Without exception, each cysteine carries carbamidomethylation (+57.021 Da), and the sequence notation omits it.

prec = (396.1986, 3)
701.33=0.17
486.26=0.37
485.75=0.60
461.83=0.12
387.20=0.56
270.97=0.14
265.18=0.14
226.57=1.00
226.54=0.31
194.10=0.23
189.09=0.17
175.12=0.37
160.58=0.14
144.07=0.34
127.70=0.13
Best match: VFNDPQVDPR [90%]
PTMs: none
Molecular formula: C52H79N15O17
Share of listed intensity explained: 35%
Cleavages seen: 3 of 9
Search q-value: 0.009
Organism: Arabidopsis thaliana
Precursor neutral mass: 1185.574 Da
Order not fixed by the main ion series: V1-Q6, D8-P9
Marked peaks: y1 (175.12), y3²⁺ (194.10), y3 (387.20), y4 (486.26), b6 (701.33)

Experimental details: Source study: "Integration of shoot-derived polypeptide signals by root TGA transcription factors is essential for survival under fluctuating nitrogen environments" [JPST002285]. The material is from Arabidopsis thaliana. Digestion: trypsin. Instrument used: Orbitrap Exploris 480. Fragmentation used: HCD.